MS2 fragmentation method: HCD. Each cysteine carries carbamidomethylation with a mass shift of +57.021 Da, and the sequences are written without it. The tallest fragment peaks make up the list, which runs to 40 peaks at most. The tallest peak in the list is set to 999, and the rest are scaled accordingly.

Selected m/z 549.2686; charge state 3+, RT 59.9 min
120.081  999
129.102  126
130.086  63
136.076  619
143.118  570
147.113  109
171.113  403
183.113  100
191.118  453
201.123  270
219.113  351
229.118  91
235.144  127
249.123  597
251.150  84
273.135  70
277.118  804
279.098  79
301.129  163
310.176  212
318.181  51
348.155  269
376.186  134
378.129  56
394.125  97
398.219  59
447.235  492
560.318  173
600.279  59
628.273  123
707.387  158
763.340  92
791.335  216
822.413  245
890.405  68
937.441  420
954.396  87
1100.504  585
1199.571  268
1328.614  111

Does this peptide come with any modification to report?
No.

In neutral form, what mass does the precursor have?
Mass (neutral) 1644.784 Da, computed as (m/z − 1.00728) × 3.

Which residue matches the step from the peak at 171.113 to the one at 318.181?
The spacing of 147.068 matches phenylalanine (F), whose residue mass is 147.068.

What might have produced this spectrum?
VAFEVYDDFLHYK, 0.99

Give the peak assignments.
120.081 [Imm-F]; 129.102 [y1-H2O]; 130.086 [y1-NH3]; 136.076 [Imm-Y]; 143.118 [a2]; 147.113 [y1]; 171.113 [b2]; 191.118 [internal-AF-CO]; 201.123 [internal-EV-CO]; 219.113 [internal-AF]; 229.118 [internal-EV]; 249.123 [internal-FE-CO]; 251.150 [internal-LH]; 273.135 [internal-HY-CO]; 277.118 [internal-FE]; 279.098 [internal-YD]; 301.129 [internal-HY]; 310.176 [y2]; 318.181 [b3]; 348.155 [internal-AFE]; 376.186 [internal-FEV]; 378.129 [internal-DDF]; 394.125 [internal-YDD]; 398.219 [internal-FLH]; 447.235 [y3]; 560.318 [y4]; 707.387 [y5]; 822.413 [y6]; 937.441 [y7]; 1100.504 [y8]; 1199.571 [b10]; 1328.614 [y10]